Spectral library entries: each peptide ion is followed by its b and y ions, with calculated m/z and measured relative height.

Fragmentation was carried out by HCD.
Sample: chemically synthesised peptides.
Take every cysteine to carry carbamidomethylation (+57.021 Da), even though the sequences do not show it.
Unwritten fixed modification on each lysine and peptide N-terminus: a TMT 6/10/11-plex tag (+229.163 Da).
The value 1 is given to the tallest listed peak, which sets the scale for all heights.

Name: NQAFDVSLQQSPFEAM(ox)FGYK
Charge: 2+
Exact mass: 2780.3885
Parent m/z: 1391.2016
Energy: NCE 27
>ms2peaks
344.213 0.10 "b1", 376.276 0.67 "y1", 472.272 0.20 "b2", 539.339 0.08 "y2", 543.309 0.26 "b3"
596.361 0.28 "y3", 690.377 0.27 "b4", 743.429 0.24 "y4", 805.404 0.87 "b5", 890.464 0.16 "y5"
904.473 0.66 "b6", 961.501 0.18 "y6", 991.505 0.18 "b7", 1090.544 0.08 "y7", 1104.589 0.24 "b8"
1232.647 0.21 "b9", 1334.665 0.28 "y9", 1360.706 1.00 "b10", 1421.697 0.17 "y10", 1447.738 0.18 "b11"

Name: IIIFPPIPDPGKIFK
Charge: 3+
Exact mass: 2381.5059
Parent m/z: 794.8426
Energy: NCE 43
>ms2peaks
343.254 0.72 "b1", 376.276 0.14 "y1", 456.338 0.82 "b2", 497.347 0.03 "y4++", 523.344 0.15 "y2"
525.857 0.04 "y5++", 569.422 0.73 "b3", 574.384 1.00 "y6++", 636.428 0.08 "y3", 680.424 0.11 "y8++"
716.491 0.42 "b4", 785.492 0.02 "y10++", 813.544 0.01 "b5", 834.018 0.05 "y11++", 1050.708 0.01 "y5"
1147.760 0.18 "y6", 1359.840 0.03 "y8"

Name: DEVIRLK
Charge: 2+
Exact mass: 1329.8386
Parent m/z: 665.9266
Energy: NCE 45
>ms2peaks
345.197 0.71 "b1", 376.276 0.57 "y1", 379.776 0.02 "y4++", 421.750 0.06 "b5++", 429.310 0.11 "y5++"
474.240 1.00 "b2", 489.360 0.42 "y2", 493.832 0.32 "y6++", 573.308 0.83 "b3", 645.461 0.07 "y3"
686.392 0.37 "b4", 758.545 0.06 "y4", 842.493 0.14 "b5", 857.613 0.10 "y5", 955.577 0.04 "b6"
986.656 0.34 "y6"

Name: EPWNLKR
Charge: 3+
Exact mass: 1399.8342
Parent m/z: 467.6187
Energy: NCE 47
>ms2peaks
175.119 0.60 "y1", 266.692 0.02 "y2++", 323.234 0.02 "y3++", 359.213 1.00 "b1", 380.256 0.03 "y4++"
456.266 0.26 "b2", 473.295 0.03 "y5++", 521.822 0.13 "y6++", 642.345 0.07 "b3", 756.388 0.08 "b4"
759.504 0.02 "y4", 869.472 0.04 "b5", 945.583 0.02 "y5", 1042.636 0.01 "y6"

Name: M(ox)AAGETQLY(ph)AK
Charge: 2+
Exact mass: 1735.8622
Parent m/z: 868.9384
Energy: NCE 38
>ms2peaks
376.276 1.00 "y1", 377.206 0.43 "b1", 447.313 0.71 "y2", 448.243 0.22 "b2", 466.246 0.01 "y5++"
519.280 0.19 "b3", 576.301 0.06 "b4", 690.343 0.50 "y3", 705.344 0.16 "b5", 803.427 0.38 "y4"
806.392 0.07 "b6", 931.485 0.02 "y5", 934.450 0.10 "b7", 1032.533 0.23 "y6", 1047.534 0.06 "b8"
1161.575 0.04 "y7", 1218.597 0.23 "y8", 1289.634 0.13 "y9", 1360.671 0.16 "y10"

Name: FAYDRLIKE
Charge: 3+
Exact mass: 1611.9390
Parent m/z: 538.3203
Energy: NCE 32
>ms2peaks
148.060 0.03 "y1", 377.239 0.07 "b1", 441.737 0.33 "b5++", 444.297 1.00 "y5++", 448.276 0.17 "b2"
498.279 0.06 "b6++", 505.318 0.61 "y2", 554.821 0.07 "b7++", 583.343 0.04 "y7++", 611.339 0.24 "b3"
618.402 0.36 "y3", 618.861 0.23 "y8++", 726.366 0.66 "b4", 731.486 0.45 "y4"

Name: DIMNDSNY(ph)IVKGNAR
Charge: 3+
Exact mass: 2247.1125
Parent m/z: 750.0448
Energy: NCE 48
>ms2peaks
175.119 0.30 "y1", 246.156 0.08 "y2", 345.197 1.00 "b1", 360.199 0.04 "y3", 387.743 0.02 "y5++"
417.220 0.19 "y4", 437.277 0.03 "y6++", 458.281 0.41 "b2", 493.819 0.03 "y7++", 589.322 0.26 "b3"
703.365 0.10 "b4", 715.871 0.02 "y10++", 774.478 0.05 "y5", 818.392 0.23 "b5", 873.547 0.04 "y6"
905.424 0.05 "b6", 986.631 0.02 "y7", 1019.467 0.07 "b7"

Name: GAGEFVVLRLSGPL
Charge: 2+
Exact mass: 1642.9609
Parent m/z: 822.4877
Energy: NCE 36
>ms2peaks
132.102 0.05 "y1", 229.155 0.78 "y2", 286.176 0.32 "y3", 287.192 0.41 "b1", 358.229 0.33 "b2"
373.208 0.07 "y4", 415.250 0.21 "b3", 486.292 0.10 "y5", 544.293 0.68 "b4", 579.845 0.57 "b9++"
636.387 0.10 "b10++", 642.393 0.15 "y6", 679.903 0.24 "b11++", 691.361 0.74 "b5", 708.414 0.27 "b12++"
755.477 0.17 "y7", 756.940 0.22 "b13++", 790.430 1.00 "b6", 854.546 0.29 "y8", 889.498 0.83 "b7"
953.614 0.22 "y9", 1002.582 0.24 "b8", 1100.683 0.38 "y10", 1229.725 0.10 "y11", 1286.747 0.29 "y12"
1357.784 0.23 "y13", 1358.799 0.11 "b11", 1415.821 0.21 "b12"